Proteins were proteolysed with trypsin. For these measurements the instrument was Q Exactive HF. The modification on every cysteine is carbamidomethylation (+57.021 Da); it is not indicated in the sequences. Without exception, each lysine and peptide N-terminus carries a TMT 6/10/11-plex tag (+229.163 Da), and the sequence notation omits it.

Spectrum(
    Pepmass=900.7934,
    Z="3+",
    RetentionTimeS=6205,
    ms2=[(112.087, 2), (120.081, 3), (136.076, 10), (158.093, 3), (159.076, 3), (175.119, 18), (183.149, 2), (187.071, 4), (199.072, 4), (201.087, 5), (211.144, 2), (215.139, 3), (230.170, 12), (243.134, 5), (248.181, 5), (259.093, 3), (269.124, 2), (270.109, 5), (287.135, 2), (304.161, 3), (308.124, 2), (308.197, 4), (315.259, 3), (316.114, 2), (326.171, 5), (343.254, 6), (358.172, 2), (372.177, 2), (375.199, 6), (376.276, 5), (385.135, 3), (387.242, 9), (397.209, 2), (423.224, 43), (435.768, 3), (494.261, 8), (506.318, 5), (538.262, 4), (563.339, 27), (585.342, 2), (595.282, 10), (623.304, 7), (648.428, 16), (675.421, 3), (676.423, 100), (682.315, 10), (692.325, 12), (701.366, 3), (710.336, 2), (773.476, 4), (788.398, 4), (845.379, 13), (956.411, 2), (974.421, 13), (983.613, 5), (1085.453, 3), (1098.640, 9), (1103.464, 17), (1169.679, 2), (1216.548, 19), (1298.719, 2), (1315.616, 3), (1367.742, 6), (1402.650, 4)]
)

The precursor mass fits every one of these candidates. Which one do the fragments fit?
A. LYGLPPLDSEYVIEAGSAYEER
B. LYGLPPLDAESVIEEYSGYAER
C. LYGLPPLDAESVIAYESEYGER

B. Matches among the b and y ions: 9 for A, 21 for B and 15 for C.

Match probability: 99%
Identified fragments:
  175.119 y1
  304.161 y2
  375.199 y3
  538.262 y4
  595.282 y5
  682.315 y6
  845.379 y7
  974.421 y8
  1103.464 y9
  1216.548 y10
  1315.616 y11
  1402.650 y12
  343.254 b1
  506.318 b2
  563.339 b3
  676.423 b4
  773.476 b5
  983.613 b7
  1098.640 b8
  1169.679 b9
  1298.719 b10
  158.093 y1-NH3
  287.135 y2-NH3
  358.172 y3-NH3
  956.411 y8-H2O
  1085.453 y9-H2O
  1367.742 b11-H2O
  315.259 a1
  648.428 a4
  159.076 int DA-CO
  183.149 int LP-CO
  187.071 int DA
  201.087 int AE
  211.144 int LP
  215.139 int IE-CO
  243.134 int IE
  259.093 int EE
  308.124 int YSG
  308.197 int LPP
  316.114 int DAE
  326.171 int PLD
  372.177 int IEE
  397.209 int PLDA
  423.224 int PPLD
  494.261 int PPLDA
  623.304 int PPLDAE
  112.087 R-NH3 immonium
  136.076 Y immonium
  230.170 intact tag